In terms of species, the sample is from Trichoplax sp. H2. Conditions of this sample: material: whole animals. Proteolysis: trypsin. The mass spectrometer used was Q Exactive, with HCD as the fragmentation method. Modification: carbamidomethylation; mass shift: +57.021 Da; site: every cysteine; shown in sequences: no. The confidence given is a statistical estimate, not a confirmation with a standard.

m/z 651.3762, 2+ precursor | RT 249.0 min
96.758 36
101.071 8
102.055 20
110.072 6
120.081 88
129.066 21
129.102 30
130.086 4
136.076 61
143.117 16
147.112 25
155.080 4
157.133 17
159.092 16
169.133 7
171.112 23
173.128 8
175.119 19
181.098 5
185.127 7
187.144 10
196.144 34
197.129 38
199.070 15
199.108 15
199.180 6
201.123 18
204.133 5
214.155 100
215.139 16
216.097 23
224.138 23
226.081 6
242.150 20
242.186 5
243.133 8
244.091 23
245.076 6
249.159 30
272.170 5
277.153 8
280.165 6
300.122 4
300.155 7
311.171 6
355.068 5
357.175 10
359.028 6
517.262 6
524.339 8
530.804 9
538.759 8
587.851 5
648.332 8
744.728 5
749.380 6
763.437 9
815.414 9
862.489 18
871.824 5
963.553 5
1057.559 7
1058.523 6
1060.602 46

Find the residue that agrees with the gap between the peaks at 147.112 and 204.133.
The spacing comes out at 57.021. That corresponds to glycine (G), residue mass 57.021.

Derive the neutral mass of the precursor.
Multiplying (m/z − 1.00728) by 2 gives a neutral mass of 1300.738 Da.

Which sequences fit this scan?
QIPTVILFEGGK
Probability correct: 99%
Alternative assignments: none close

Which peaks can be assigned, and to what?
y1 (147.112), y2 (204.133), y7 (763.437), y9 (963.553), y10 (1060.602), y10²⁺ (530.804), b2 (242.150), y1-H2O (129.102), y1-NH3 (130.086), b2-H2O (224.138), a1 (101.071), a2 (214.155), internal-EGG-H2O (226.081), internal-EGG (244.091), internal-PTVIL (524.339), imm E (102.055), imm F (120.081)

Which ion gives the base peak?
m/z 214.155 represents a2, namely the first 2 residues (QI), charge 1+, minus CO.